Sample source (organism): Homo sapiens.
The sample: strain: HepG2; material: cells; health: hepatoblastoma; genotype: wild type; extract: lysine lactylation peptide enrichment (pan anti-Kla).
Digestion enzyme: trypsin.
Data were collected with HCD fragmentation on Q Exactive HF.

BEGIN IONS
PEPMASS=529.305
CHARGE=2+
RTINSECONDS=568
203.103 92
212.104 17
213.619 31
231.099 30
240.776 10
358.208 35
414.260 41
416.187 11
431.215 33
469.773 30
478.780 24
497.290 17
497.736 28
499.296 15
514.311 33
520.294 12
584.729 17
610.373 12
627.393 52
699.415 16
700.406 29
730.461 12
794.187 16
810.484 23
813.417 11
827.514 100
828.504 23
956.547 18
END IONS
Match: TEK(lac)LRPNK
Est. probability: 0.90
PTMs: lactylation on K3 | Share of listed intensity explained: 76% | Organism: Homo sapiens | Neutral mass: 1056.595 Da | Order taken from the database: P6-K8
Labelled peaks: 358.208 y_3 | 514.311 y_4 | 627.393 y_5 | 827.514 y_6 | 414.260 y_6++ | 956.547 y_7 | 478.780 y_7++ | 231.099 b_2 | 431.215 b_3 | 700.406 b_5 | 497.290 y_4-NH3 | 610.373 y_5-NH3 | 810.484 y_6-NH3 | 469.773 y_7-H2O++ | 203.103 a_2 | 520.294 p-H2O++ | 212.104 int PN